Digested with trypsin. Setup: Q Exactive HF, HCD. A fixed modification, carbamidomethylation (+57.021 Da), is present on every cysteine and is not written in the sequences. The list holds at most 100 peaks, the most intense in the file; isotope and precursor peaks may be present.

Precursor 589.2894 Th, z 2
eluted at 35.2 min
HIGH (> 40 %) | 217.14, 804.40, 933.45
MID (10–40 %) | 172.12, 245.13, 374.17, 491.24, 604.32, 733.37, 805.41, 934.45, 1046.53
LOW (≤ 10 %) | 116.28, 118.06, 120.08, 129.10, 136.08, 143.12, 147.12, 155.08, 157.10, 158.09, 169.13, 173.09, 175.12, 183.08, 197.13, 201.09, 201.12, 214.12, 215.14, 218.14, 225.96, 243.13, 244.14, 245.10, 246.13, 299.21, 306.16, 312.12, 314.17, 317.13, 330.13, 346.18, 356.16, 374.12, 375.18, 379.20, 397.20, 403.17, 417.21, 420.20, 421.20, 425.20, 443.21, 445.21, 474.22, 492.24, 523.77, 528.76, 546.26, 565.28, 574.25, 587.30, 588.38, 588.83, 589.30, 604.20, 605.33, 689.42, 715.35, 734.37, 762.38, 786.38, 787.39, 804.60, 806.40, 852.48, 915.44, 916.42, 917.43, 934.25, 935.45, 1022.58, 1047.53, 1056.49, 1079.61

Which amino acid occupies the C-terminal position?
Arginine (R)

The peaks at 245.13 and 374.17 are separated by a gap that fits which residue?
Delta = 129.04; match: glutamate (E) (residue mass 129.04).

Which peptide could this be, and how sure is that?
MLEAELANMR
ID confidence: 0.99

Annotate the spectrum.
y1-NH3+ = 158.09; int. EA-CO = 173.09; y1+ = 175.12; int. EA-H2O = 183.08; int. EA = 201.09; int. LE-CO = 215.14; a2+ = 217.14; a2+ iso1 = 218.14; int. LE = 243.13; int. LE iso1 = 244.14; b2+ = 245.13; b2+ iso1 = 246.13; y2+ = 306.16; int. EAE-H2O = 312.12; int. LEA = 314.17; int. ANM = 317.13; int. EAE = 330.13; a3+ = 346.18; b3-H2O+ = 356.16; b3+ = 374.17; b3+ iso1 = 375.18; a4+ = 417.21; y3+ = 420.20; y3+ iso1 = 421.20; int. LEAE = 443.21; b4+ = 445.21; y4-NH3+ = 474.22; y4+ = 491.24; y4+ iso1 = 492.24; y9++ = 523.77; a5+ = 546.26; b5+ = 574.25; y5-NH3+ = 587.30; y5+ = 604.32; y5+ iso1 = 605.33; y6-H2O+ = 715.35; y6+ = 733.37; y6+ iso1 = 734.37; y7+ = 804.40; y7+ iso1 = 805.41; y7+ iso2 = 806.40; y8-H2O+ = 915.44; y8-NH3+ = 916.42; y8-NH3+ iso1 = 917.43; y8+ = 933.45; y8+ iso1 = 934.45; y8+ iso2 = 935.45; y9+ = 1046.53; y9+ iso1 = 1047.53

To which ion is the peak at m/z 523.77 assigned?
The ion y9++ accounts for m/z 523.77: the last 9 residues (LEAELANMR), charge 2+.

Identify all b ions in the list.
b2, b3, b4 and b5.